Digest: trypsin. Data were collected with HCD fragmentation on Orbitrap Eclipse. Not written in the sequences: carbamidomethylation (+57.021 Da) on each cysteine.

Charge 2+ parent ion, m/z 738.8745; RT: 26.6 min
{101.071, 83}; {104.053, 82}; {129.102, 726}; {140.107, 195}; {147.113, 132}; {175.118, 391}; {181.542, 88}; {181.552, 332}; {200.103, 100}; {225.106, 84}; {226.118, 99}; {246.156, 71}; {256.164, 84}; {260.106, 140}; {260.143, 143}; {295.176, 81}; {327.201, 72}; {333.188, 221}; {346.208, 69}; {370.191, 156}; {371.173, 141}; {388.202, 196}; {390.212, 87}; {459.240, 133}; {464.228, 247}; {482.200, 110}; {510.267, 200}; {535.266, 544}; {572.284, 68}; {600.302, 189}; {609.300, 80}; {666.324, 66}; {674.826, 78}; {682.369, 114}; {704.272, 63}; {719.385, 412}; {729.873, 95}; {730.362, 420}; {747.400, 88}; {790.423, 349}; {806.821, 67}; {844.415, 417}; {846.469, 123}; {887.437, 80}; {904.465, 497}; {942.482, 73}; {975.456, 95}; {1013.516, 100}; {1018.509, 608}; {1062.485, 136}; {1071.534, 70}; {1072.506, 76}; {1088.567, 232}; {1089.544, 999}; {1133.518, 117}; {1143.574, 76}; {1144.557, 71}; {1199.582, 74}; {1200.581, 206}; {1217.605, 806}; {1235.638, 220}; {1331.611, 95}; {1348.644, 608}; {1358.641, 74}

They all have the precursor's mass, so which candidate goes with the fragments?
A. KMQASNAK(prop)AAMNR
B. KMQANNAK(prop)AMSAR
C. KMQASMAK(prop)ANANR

Answer: B
Matched b and y ions stand at 10 for A, 20 for B and 10 for C.

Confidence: 0.90
Fragment ions: 175.118 [y1]; 246.156 [y2]; 333.188 [y3]; 464.228 [y4]; 535.266 [y5]; 719.385 [y6]; 790.423 [y7]; 904.465 [y8]; 1018.509 [y9]; 1089.544 [y10]; 1217.605 [y11]; 609.300 [y11^2]; 1348.644 [y12]; 674.826 [y12^2]; 260.143 [b2]; 388.202 [b3]; 459.240 [b4]; 942.482 [b8]; 1013.516 [b9]; 1144.557 [b10]; 887.437 [y8-NH3]; 1071.534 [y10-H2O]; 1200.581 [y11-NH3]; 600.302 [y11-H2O^2]; 1331.611 [y12-NH3]; 370.191 [b3-H2O]; 371.173 [b3-NH3]; 729.873 [precursor-H2O^2]; 730.362 [precursor-NH3^2]; 200.103 [QA internal]; 256.164 [AK(prop) internal]; 260.106 [MQ internal]; 327.201 [AK(prop)A internal]; 101.071 [imm. Q]; 104.053 [imm. M]